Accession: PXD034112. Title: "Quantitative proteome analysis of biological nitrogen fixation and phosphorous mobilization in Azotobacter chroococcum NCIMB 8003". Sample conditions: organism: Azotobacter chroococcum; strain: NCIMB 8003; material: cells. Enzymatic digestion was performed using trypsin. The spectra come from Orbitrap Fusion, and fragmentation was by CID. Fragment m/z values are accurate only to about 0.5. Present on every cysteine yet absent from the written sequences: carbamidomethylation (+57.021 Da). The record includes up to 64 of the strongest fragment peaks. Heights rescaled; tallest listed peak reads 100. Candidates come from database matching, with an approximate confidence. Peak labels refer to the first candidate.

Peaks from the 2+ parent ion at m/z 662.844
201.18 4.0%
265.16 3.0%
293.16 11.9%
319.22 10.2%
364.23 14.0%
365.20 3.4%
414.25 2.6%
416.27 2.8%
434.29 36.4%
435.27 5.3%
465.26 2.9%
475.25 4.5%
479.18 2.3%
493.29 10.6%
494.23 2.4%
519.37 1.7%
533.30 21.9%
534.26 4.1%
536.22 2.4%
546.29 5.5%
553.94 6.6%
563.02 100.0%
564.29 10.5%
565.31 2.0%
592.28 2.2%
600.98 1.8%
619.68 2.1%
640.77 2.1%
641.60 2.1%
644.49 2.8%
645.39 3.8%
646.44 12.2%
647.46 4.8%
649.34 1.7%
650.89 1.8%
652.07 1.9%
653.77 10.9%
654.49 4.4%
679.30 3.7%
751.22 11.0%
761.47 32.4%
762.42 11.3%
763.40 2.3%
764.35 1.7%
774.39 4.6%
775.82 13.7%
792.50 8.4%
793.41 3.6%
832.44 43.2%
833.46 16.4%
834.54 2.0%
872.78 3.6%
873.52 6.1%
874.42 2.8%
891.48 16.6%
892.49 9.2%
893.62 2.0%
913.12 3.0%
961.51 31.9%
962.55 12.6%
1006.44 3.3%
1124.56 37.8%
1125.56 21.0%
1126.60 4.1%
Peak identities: 319.22 -> y3+ +TAK, 434.29 -> y4+ +D, 533.30 -> y5+ +V, 646.44 -> y6+ +L, 761.47 -> y7+ +D, 832.44 -> y8+ +A, 961.51 -> y9+ +E, 1124.56 -> y10+ +Y, 563.02 -> y10++, 364.23 -> b3+ +SLY, 493.29 -> b4+ +E, 564.29 -> b5+ +A, 679.30 -> b6+ +D, 792.50 -> b7+ +L, 891.48 -> b8+ +V, 1006.44 -> b9+ +D, 416.27 -> y4-H2O+, 475.25 -> b4-H2O+, 546.29 -> b5-H2O+, 774.39 -> b7-H2O+, 873.52 -> b8-H2O+, 465.26 -> a4+, 536.22 -> a5+, 653.77 -> parent-H2O++, 365.20 -> b3+ M+1, 435.27 -> y4+ M+1, 494.23 -> b4+ M+1, 534.26 -> y5+ M+1, 565.31 -> b5+ M+1, 647.46 -> y6+ M+1, 762.42 -> y7+ M+1, 793.41 -> b7+ M+1, 833.46 -> y8+ M+1, 874.42 -> b8-H2O+ M+1, 892.49 -> b8+ M+1, 962.55 -> y9+ M+1, 1125.56 -> y10+ M+1
Potential peptides:
1. SLYEADLVDTAK: secure
Modifications: none
Chemical formula: C58H93N13O22
Theoretical neutral mass: 1323.6558 Da
Intensity explained: 84%
Neutral mass: 1323.673 Da
Order not fixed by the main ion series: S1-L2, T10-K12